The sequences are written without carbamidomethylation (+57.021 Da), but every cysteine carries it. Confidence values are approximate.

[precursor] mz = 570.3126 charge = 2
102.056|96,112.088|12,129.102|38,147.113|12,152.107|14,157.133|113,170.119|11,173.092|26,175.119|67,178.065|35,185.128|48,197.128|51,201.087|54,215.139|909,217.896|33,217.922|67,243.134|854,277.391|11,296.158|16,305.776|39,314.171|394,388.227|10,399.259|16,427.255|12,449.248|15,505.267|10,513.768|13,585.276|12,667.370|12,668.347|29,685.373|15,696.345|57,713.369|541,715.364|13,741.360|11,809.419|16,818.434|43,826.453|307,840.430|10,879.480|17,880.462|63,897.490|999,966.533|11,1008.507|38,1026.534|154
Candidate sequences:
  LEALKE(-h2o)NGGAR (0.75)
  something else (0.25)
Peak labels: 102.056 (imm E); 112.088 (imm R-NH3); 157.133 (int(AL-CO)); 173.092 (int(EA-CO)); 175.119 (y1+); 185.128 (int(AL)); 201.087 (int(EA)); 215.139 (a2+); 243.134 (b2+); 296.158 (b3-H2O+); 314.171 (b3+); 399.259 (a4+); 427.255 (b4+); 449.248 (y9++); 513.768 (y10++); 585.276 (y6+); 696.345 (y7-NH3+); 713.369 (y7+); 809.419 (y8-NH3+); 826.453 (y8+); 879.480 (y9-H2O+); 880.462 (y9-NH3+); 897.490 (y9+); 1026.534 (y10+)

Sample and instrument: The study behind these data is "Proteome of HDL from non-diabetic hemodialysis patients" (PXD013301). The sample was sourced from Homo sapiens. Experimental condition: material: HDL from plasma; clinical group: hemodialysis, non-diabetic. Peptides were generated by digestion with trypsin. These spectra were measured on Q Exactive.